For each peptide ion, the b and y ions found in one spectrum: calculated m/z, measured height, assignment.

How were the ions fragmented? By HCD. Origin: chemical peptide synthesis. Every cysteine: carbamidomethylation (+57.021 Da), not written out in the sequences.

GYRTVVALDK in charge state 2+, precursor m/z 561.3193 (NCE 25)
1) 147.11/640 "y1"
2) 221.09/20 "b2"
3) 262.14/770 "y2"
4) 374.21/80 "b7++"
5) 375.22/220 "y3"
6) 377.19/50 "b3"
7) 430.75/60 "b8++"
8) 446.26/220 "y4"
9) 451.28/20 "y8++"
10) 488.27/40 "b9++"
11) 545.33/70 "y5"
12) 577.31/100 "b5"
13) 644.40/50 "y6"
14) 676.38/340 "b6"
15) 745.45/80 "y7"
16) 747.41/540 "b7"
17) 860.50/750 "b8"
18) 975.53/1000 "b9"

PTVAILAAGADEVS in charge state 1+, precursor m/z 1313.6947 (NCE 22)
1) 369.21/50 "b4"
2) 482.30/70 "b5"
3) 595.38/210 "b6"
4) 648.28/70 "y7"
5) 666.42/320 "b7"
6) 719.32/70 "y8"
7) 737.46/450 "b8"
8) 794.48/130 "b9"
9) 832.40/100 "y9"
10) 865.51/320 "b10"
11) 980.54/230 "b11"
12) 1109.58/600 "b12"
13) 1208.65/1000 "b13"

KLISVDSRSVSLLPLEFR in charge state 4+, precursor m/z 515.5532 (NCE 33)
1) 175.12/80 "y1"
2) 242.19/50 "b2"
3) 322.19/220 "y2"
4) 331.19/1000 "y5++"
5) 355.27/60 "b3"
6) 387.73/20 "y6++"
7) 442.30/20 "b4"
8) 451.23/260 "y3"
9) 493.79/20 "b9++"
10) 541.37/10 "b5"
11) 543.32/70 "b10++"
12) 564.31/310 "y4"
13) 586.84/580 "b11++"
14) 643.38/580 "b12++"
15) 644.37/110 "y17+++"
16) 656.40/30 "b6"
17) 661.37/990 "y5"
18) 699.92/110 "b13++"
19) 1172.66/30 "b11"

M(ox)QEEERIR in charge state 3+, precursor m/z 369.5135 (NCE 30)
1) 175.12/526 "y1"
2) 222.66/368 "y3++"
3) 276.10/26 "b2"
4) 287.18/921 "y4++"
5) 288.20/184 "y2"
6) 351.70/737 "y5++"
7) 416.22/1000 "y6++"
8) 480.25/447 "y7++"

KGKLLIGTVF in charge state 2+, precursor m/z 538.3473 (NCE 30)
1) 166.09/1000 "y1"
2) 186.12/40 "b2"
3) 265.15/550 "y2"
4) 314.22/90 "b3"
5) 327.24/20 "b6++"
6) 355.75/10 "b7++"
7) 366.20/20 "y3"
8) 406.27/220 "b8++"
9) 423.22/40 "y4"
10) 427.30/110 "b4"
11) 455.81/340 "b9++"
12) 536.31/50 "y5"
13) 540.39/270 "b5"
14) 649.39/30 "y6"
15) 653.47/430 "b6"
16) 710.49/190 "b7"
17) 811.54/870 "b8"
18) 910.61/540 "b9"
19) 947.59/70 "y9"

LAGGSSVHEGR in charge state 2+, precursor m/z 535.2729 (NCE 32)
1) 175.12/30 "y1"
2) 185.13/290 "b2"
3) 232.14/140 "y2"
4) 342.67/30 "y6++"
5) 361.18/100 "y3"
6) 386.19/100 "y7++"
7) 414.70/90 "y8++"
8) 443.21/620 "y9++"
9) 478.73/730 "y10++"
10) 498.24/300 "y4"
11) 597.31/130 "y5"
12) 684.34/200 "y6"
13) 709.36/30 "b8"
14) 771.37/130 "y7"
15) 828.40/130 "y8"
16) 838.41/30 "b9"
17) 885.42/1000 "y9"
18) 956.45/310 "y10"

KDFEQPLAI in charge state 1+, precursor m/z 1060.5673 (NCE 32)
1) 203.14/50 "y2"
2) 244.13/230 "b2"
3) 316.22/60 "y3"
4) 391.20/180 "b3"
5) 413.28/520 "y4"
6) 520.24/210 "b4"
7) 541.33/110 "y5"
8) 648.30/1000 "b5"
9) 745.35/160 "b6"
10) 858.44/460 "b7"
11) 929.47/560 "b8"

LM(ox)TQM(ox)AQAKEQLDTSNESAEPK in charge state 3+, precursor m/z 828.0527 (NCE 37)
1) 147.11/170 "y1"
2) 244.17/1000 "y2"
3) 261.13/340 "b2"
4) 362.17/70 "b3"
5) 373.21/50 "y3"
6) 444.25/60 "y4"
7) 531.28/120 "y5"
8) 637.27/30 "b5"
9) 660.32/100 "y6"
10) 774.36/90 "y7"
11) 788.38/50 "y14++"
12) 836.36/20 "b7"
13) 861.39/140 "y8"
14) 887.93/20 "y16++"
15) 907.40/20 "b8"
16) 923.44/20 "y17++"
17) 962.44/160 "y9"
18) 1077.47/210 "y10"
19) 1190.55/120 "y11"
20) 1318.61/60 "y12"
21) 1447.65/70 "y13"
22) 1646.79/40 "y15"

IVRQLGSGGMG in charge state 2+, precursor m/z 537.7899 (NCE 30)
1) 207.08/200 "y2"
2) 213.16/50 "b2"
3) 264.10/30 "y3"
4) 321.12/30 "y4"
5) 369.26/50 "b3"
6) 406.24/40 "b8++"
7) 408.15/20 "y5"
8) 434.75/110 "b9++"
9) 465.18/40 "y6"
10) 497.32/50 "b4"
11) 500.27/10 "b10++"
12) 578.26/20 "y7"
13) 610.40/150 "b5"
14) 667.42/80 "b6"
15) 754.46/100 "b7"
16) 811.48/120 "b8"
17) 862.42/160 "y9"
18) 868.50/1000 "b9"
19) 961.49/40 "y10"